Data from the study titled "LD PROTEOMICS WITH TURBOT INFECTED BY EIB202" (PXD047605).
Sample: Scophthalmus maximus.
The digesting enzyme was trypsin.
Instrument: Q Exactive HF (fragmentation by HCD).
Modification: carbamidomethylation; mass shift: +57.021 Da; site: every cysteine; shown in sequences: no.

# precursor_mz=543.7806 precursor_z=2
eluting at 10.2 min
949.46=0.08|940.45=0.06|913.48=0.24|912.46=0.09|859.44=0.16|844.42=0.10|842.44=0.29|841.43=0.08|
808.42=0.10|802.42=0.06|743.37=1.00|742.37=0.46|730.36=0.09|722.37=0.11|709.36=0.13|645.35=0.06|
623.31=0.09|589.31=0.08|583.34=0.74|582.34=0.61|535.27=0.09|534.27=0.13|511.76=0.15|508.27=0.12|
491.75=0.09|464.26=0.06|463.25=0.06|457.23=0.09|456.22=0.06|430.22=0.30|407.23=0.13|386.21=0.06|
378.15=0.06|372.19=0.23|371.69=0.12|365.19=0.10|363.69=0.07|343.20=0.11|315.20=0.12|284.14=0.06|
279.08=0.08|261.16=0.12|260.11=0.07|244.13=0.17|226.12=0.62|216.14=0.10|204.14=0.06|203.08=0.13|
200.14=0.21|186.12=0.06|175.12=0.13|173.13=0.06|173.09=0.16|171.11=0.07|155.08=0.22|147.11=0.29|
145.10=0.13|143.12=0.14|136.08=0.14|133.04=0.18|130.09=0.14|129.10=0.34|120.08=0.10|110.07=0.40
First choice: NIHVDTPYK - 99%
Modified residues: none
Molecular formula: C49H75N13O15
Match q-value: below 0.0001
Precursor neutral mass: 1085.547 Da
Stretches of unproven order: N1-I2, P7-Y8
Peaks accounted for: {"147.11": "y(1) +K", "407.23": "y(3) +PY", "508.27": "y(4) +T", "623.31": "y(5) +D", "722.37": "y(6) +V", "859.44": "y(7) +H", "430.22": "y(7)^2", "365.19": "b(3) +NIH", "464.26": "b(4) +V", "940.45": "b(8)", "129.10": "y(1)-H2O", "130.09": "y(1)-NH3", "841.43": "y(7)-H2O", "200.14": "a(2)", "912.46": "a(8)", "535.27": "parent-NH3^2", "110.07": "imm(H)", "136.08": "imm(Y)"}
Probably co-isolated: ATAVCPVGGPR (2+), giving b(2) 173.09, y(1) 175.12, b(3) 244.13, b(4) 343.20, y(4) 386.21, y(6) 582.34, y(7) 742.37